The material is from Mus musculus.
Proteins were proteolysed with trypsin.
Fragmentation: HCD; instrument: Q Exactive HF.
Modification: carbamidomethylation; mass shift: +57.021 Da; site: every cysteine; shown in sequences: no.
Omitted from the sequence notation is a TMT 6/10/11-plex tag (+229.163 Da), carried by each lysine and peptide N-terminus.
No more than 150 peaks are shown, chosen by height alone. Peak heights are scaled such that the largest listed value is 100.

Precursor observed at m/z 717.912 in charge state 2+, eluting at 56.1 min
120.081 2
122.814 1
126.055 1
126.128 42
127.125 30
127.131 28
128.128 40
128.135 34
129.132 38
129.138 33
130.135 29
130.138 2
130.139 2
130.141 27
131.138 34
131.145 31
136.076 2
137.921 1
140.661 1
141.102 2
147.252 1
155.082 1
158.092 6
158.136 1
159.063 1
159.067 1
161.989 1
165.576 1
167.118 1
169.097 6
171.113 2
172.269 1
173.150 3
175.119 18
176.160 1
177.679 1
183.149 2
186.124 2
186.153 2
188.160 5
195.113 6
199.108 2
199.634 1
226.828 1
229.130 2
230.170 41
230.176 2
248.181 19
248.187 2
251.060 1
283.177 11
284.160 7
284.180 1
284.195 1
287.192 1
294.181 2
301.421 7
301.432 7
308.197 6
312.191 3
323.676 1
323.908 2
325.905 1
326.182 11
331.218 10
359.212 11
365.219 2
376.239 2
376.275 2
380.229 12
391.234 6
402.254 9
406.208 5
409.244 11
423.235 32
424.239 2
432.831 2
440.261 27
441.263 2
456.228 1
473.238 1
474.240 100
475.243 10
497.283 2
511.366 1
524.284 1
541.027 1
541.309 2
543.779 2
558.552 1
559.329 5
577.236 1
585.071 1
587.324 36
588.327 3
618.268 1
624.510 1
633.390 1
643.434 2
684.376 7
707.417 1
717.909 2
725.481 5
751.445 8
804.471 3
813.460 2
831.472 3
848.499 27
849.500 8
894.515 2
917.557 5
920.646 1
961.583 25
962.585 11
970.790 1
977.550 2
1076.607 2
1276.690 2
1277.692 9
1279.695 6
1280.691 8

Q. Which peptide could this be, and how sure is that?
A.
* EDLPPLTPPAR: 99%

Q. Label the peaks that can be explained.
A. b2 = 474.240; reporter ion = 126.128; whole tag = 230.170; reporter ion = 128.128; reporter ion = 129.132; b3 = 587.324; reporter ion = 131.138; reporter ion = 128.135; reporter ion = 129.138; y4-NH3 = 423.235; reporter ion = 131.145; reporter ion = 127.125; reporter ion = 130.135; reporter ion = 127.131; y4 = 440.261; y8 = 848.499; reporter ion = 130.141; y9 = 961.583; y1 = 175.119; y3-NH3 = 326.182; internal PPLT = 409.244; b1 = 359.212; y9 13C = 962.585; a1 = 331.218; b2 13C = 475.243; y8 13C = 849.500; y7 = 751.445; b4 = 684.376; internal PP = 195.113; internal LPP = 308.197; y1-NH3 = 158.092; internal PA = 169.097; a3 = 559.329; y8-NH3 = 831.472; b3 13C = 588.327; internal PLT = 312.191; b6 = 894.515; internal TP = 199.108; y10 = 1076.607; b7-H2O = 977.550; precursor++ = 717.909; internal PLT-H2O = 294.181; reporter ion = 130.138; internal TP-CO = 171.113; y4-NH3 13C = 424.239; y4 13C = 441.263; y5 = 541.309; reporter ion = 130.139; internal PA-CO = 141.102; y2-NH3 = 229.130; b2-H2O = 456.228; y5-NH3 = 524.284; internal PP-CO = 167.118